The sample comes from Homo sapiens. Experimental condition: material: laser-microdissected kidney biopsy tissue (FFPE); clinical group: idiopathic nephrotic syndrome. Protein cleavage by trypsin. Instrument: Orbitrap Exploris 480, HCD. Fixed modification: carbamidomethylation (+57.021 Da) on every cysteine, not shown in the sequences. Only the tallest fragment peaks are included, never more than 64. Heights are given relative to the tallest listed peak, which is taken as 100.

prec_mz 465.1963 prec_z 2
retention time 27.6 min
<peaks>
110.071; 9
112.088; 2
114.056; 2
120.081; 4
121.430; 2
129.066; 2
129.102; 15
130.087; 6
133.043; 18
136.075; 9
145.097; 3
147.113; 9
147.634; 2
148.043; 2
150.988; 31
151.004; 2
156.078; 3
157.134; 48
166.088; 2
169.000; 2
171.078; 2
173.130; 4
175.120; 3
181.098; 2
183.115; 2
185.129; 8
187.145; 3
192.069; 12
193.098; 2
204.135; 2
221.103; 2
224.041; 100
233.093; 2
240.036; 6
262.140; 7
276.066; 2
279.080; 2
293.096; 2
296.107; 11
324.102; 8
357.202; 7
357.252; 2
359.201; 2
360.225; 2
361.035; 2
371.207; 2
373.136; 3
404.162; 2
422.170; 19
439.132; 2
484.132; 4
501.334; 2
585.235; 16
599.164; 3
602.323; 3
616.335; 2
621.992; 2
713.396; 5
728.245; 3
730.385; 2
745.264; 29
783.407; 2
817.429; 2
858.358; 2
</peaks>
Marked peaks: 129.102 y1-H2O+; 130.087 y1-NH3+; 133.043 C(cam) immonium; 136.075 Y immonium; 147.113 y1+; 157.134 a2+; 185.129 b2+; 262.140 y2+; 373.136 y5++; 404.162 y3-H2O+; 422.170 y3+; 439.132 int YCD; 484.132 int CYC; 585.235 y4+; 599.164 int CYCD; 728.245 y5-NH3+; 745.264 y5+; 858.358 y6+
Leading candidate: ALCYCDK, firm
Modified residues: only the fixed ones | Molecular formula: C38H60N10O13S2 | Mass error: -0.2 ppm | Explained intensity: 43% | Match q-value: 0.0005 | Protein match: Tubulointerstitial nephritis antigen (TINAG, Q9UJW2) | Location: 79-85 | Organism: Homo sapiens | Precursor neutral mass: 928.378 Da | Residues the ladder does not order: none